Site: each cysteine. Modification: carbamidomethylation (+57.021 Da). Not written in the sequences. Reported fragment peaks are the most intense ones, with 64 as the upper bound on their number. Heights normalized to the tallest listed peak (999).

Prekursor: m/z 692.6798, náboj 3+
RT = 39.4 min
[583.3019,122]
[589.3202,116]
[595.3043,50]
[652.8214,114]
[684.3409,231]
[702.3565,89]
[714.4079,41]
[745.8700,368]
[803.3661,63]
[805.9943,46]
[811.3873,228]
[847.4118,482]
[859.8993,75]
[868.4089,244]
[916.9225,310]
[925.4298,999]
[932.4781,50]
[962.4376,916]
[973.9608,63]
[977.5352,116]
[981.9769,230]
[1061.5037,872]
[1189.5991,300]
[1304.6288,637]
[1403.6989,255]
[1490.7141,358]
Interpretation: LLNNMSVDKVDYTNFFR 0.99
Molecular formula: C93H142N24O28S
Precursor error: +1.4 ppm
Bonds covered: 13 of 16
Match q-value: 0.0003
Neutral mass: 2075.018 Da
Order not shown by the fragments: N14-R17
Fragment assignments: 925.43: y_15^2+ | 962.44: y_7 | 1061.50: y_8 | 1304.63: y_10 | 847.41: y_6 | 745.87: y_12^2+ | 1490.71: y_12 | 916.92: y_15-NH3^2+ | 1189.60: y_9 | 1403.70: y_11 | 868.41: y_14^2+ | 684.34: y_5 | 981.98: y_16^2+ | 811.39: y_13^2+ | 583.30: y_4 | 652.82: y_10^2+ | 702.36: y_11^2+ | 859.90: y_14-NH3^2+ | 595.30: y_9^2+

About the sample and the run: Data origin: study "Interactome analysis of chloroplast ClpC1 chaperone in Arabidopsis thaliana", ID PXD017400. Taxon: Arabidopsis thaliana. Sample details: material: rosette leaf, StrepTactin affinity eluate. For digestion, trypsin was used. Tandem mass spectra were obtained on Q Exactive.